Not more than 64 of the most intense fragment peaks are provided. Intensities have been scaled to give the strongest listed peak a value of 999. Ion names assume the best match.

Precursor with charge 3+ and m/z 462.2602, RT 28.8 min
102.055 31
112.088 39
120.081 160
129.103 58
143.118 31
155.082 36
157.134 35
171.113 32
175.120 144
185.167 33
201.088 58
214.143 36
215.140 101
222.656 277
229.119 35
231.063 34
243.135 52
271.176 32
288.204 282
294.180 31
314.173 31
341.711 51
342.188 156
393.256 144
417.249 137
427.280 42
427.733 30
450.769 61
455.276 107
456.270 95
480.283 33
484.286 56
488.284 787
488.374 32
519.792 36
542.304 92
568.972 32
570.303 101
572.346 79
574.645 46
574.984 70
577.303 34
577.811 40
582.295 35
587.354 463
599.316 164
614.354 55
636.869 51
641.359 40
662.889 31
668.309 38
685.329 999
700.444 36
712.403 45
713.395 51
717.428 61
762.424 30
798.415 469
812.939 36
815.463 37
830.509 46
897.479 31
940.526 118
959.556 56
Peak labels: 175.120: y1 | 288.204: y2 | 417.249: y3 | 488.284: y4 | 587.354: y5 | 294.180: y5++ | 700.444: y6 | 815.463: y7 | 342.188: b3 | 455.276: b4 | 570.303: b5 | 685.329: b6 | 798.415: b7 | 897.479: b8 | 271.176: y2-NH3 | 577.811: y10-NH3++ | 668.309: b6-NH3 | 427.280: a4 | 542.304: a5 | 143.118: internal VA-CO | 171.113: internal VA | 201.088: internal AE | 215.140: internal EI-CO | 229.119: internal ID | 231.063: internal DD | 243.135: internal EI | 314.173: internal AEI | 102.055: immonium E | 112.088: immonium R-NH3
Possible peptides:
  RGQIDDLVAEIR (confidence 0.99)
PTMs: none
Molecular formula: C58H101N19O20
Error: +8.5 ppm
Explained intensity: 66%
Source protein: UvrABC system protein B (uvrB, A0A1M6C369)
Protein positions: 431-442
Order not fixed by the main ion series: R1-Q3

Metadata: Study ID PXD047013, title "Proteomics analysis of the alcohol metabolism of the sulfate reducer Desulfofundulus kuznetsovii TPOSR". Organism: Desulfofundulus sp. TPOSR. Sample conditions: strain: TPOSR (DSM 110707); genome: GCF_011393055.1; material: cells; treatment: methanol (20 mM) as electron donor; time: mid-exponential phase. Proteolysis: trypsin. Acquired on Orbitrap Exploris 480 with HCD.